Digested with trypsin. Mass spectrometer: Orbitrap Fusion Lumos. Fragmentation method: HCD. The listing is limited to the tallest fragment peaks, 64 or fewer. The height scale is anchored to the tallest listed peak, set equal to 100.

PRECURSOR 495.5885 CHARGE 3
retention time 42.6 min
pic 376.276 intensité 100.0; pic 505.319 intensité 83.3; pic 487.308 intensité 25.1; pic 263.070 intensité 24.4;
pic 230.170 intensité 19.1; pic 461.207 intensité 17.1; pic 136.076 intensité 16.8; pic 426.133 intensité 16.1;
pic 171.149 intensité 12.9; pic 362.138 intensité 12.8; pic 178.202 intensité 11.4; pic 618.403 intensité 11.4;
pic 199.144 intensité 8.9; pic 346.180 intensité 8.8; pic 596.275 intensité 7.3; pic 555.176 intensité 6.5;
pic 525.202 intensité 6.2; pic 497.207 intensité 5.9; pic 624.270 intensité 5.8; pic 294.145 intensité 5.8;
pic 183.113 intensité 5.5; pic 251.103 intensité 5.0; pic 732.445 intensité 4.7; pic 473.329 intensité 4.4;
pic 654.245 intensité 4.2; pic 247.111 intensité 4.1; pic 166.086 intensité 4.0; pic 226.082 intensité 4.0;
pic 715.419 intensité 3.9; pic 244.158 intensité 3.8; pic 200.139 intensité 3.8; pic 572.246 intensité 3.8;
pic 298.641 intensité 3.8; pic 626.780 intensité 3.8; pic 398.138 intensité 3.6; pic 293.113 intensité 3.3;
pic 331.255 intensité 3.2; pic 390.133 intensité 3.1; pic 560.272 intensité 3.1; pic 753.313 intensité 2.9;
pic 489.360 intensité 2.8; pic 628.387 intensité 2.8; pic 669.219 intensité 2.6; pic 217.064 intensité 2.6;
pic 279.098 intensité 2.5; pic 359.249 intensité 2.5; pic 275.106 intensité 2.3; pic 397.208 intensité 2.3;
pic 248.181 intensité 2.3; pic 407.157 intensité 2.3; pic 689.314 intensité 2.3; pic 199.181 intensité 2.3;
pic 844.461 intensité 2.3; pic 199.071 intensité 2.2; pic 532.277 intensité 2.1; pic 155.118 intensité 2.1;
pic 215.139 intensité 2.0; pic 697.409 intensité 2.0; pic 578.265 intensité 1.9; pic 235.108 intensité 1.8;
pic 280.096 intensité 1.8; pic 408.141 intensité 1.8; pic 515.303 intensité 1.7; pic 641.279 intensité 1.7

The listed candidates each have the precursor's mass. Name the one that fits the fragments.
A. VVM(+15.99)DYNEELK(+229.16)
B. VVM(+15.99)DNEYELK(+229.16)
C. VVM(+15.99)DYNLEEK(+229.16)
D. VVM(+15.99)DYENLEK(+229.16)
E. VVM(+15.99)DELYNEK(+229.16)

D. Matches (b and y ions) = 7 for A, 6 for B, 6 for C, 9 for D and 5 for E.

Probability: 0.99
Identified fragments: y1 376.28 | y2 505.32 | y3 618.40 | y4 732.45 | b2 199.14 | b3 346.18 | b4 461.21 | b5 624.27 | b6 753.31 | y1-17 359.25 | y2-18 487.31 | y2-18^2 244.16 | y4-17 715.42 | y5-17 844.46 | b4-64 397.21 | b5-64 560.27 | b6-64 689.31 | a2 171.15 | a5 596.28 | internal VM(+15.99) 247.11 | internal DY-28 251.10 | internal M(+15.99)D 263.07 | internal DY 279.10 | internal YE 293.11 | internal VM(+15.99)D 362.14 | internal DYE-18 390.13 | internal YEN 407.16 | internal DYE 408.14 | internal M(+15.99)DY 426.13 | internal VM(+15.99)DY 525.20 | internal M(+15.99)DYE 555.18 | immonium Y 136.08 | intact tag 230.17